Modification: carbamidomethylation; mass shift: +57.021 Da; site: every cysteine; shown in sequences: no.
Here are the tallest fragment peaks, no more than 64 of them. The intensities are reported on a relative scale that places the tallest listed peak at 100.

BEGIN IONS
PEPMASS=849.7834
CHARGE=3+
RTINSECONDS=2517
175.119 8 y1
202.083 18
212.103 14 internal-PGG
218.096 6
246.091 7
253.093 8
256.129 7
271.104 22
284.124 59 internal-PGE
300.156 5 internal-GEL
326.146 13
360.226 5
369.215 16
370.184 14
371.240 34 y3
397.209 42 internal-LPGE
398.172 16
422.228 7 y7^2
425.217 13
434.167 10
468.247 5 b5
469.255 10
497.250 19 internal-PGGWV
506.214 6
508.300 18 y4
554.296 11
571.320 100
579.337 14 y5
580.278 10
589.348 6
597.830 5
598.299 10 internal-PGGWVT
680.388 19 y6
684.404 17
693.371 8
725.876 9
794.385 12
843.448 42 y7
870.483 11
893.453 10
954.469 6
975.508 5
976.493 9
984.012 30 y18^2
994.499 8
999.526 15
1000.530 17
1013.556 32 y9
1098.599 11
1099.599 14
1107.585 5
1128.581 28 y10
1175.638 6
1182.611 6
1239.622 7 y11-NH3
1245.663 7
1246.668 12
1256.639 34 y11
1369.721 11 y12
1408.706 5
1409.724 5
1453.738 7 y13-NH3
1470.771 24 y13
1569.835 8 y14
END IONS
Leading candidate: ALPGELPGGWVTIQDGIYTAHPVR, confident
Elemental formula: C117H179N31O33; Calculated mass: 2546.3282 Da; Intensity explained: 49%; Backbone bonds with an ion: 14 of 23; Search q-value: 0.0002; Neutral mass: 2546.328 Da; Residues whose order the peaks leave open: A1-E5, P7-W10, G16-I17, P22-V23
Likely co-fragmented peptide: NSSYFVEWIPNNVK [z=2] - b2 = 202.083 | y3 = 360.226 | y5 = 571.320 | y6 = 684.404 | y7 = 870.483 | y8 = 999.526 | y9 = 1098.599 | y10 = 1245.663

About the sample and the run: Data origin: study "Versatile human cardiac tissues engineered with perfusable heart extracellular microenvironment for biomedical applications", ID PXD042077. Biological source: Sus scrofa domesticus. Digested with trypsin. Measured on Q Exactive HF (HCD).